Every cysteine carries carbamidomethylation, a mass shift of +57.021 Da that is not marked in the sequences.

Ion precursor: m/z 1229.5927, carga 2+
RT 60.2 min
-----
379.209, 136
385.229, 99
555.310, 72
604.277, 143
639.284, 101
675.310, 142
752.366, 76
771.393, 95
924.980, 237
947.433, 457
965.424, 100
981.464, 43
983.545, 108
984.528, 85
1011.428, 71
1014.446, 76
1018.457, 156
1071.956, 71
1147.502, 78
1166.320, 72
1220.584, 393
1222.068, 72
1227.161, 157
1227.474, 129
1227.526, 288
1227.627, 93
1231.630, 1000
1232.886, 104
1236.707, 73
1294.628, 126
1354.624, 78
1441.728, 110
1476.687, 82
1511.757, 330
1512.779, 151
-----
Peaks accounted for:
555.310  b5
604.277  y8
675.310  y9
771.393  b7
947.433  y12
983.545  b9
1018.457  y13
1147.502  y14
1220.584  precursor-H2O++
1294.628  b12-NH3
1511.757  b14
Peptide: AEQLITDVLQEAEAGNTAGSGGGGGR (0.90)
Modifications: none | Elemental formula: C99H164N32O41 | Mass error: -0.9 ppm | Explained intensity: 37% | Bonds covered: 8 of 25 | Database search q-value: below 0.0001 | Observed mass: 2457.171 Da

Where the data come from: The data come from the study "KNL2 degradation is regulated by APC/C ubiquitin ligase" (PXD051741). Taxon: Arabidopsis thaliana. Sample conditions: extract: IgG bead affinity purification, in-gel tryptic digest. Protease for the digest: trypsin. Which instrument? maXis.